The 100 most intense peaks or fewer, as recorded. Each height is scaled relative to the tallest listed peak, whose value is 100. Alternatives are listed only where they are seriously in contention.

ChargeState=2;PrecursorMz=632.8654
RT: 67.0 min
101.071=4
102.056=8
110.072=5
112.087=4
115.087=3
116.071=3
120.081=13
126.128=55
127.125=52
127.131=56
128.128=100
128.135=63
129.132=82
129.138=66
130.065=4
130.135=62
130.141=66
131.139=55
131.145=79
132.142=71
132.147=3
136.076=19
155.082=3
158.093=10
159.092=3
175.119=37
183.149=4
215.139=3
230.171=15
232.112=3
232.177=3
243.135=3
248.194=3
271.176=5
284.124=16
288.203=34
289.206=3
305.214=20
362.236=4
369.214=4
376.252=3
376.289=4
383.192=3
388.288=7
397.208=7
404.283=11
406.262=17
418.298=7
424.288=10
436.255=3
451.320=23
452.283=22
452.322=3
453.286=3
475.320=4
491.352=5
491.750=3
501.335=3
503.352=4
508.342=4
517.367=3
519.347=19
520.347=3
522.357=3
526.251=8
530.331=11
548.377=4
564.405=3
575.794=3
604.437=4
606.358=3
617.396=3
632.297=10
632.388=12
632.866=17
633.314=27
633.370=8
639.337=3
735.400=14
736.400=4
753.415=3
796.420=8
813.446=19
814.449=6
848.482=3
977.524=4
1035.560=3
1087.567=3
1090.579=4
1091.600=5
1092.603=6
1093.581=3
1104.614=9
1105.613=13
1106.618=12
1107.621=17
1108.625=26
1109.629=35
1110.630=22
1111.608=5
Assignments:
102.056: imm. E
112.087: imm. R-NH3
120.081: imm. F
126.128: reporter
127.125: reporter
127.131: reporter
128.128: reporter
128.135: reporter
129.132: reporter
129.138: reporter
130.135: reporter
130.141: reporter
131.139: reporter
131.145: reporter
132.142: reporter
132.147: reporter
158.093: y1-NH3
175.119: y1
271.176: y2-NH3
284.124: int(PGE)
288.203: y2
289.206: y2 13C
305.214: intact tag
397.208: int(PGEI)
424.288: a1
452.283: b1
453.286: b1 13C
526.251: int(PGEIE)
530.331: y4
606.358: b3
632.866: prec^2
633.370: prec^2 13C
639.337: int(PGEIEL)
735.400: b4
736.400: b4 13C
796.420: y7-NH3
813.446: y7
814.449: y7 13C
848.482: b5
977.524: b6
Assignment: (tmtpro)-FPGEIELR
Match probability: 99%
Modifications: a TMTpro tag on the N-terminus
Monoisotopic mass: 1263.7148 Da
Error: +1.2 ppm
Backbone bonds with an ion: 6 of 7
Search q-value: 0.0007
Neutral mass: 1263.716 Da

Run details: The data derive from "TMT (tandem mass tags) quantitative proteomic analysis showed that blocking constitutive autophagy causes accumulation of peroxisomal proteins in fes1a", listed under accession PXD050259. The material is from Arabidopsis thaliana. Recorded for this sample: material: seedlings; medium: MS solid medium. Digestion: trypsin. Peptides were fragmented with HCD and the spectra were recorded on Q Exactive HF.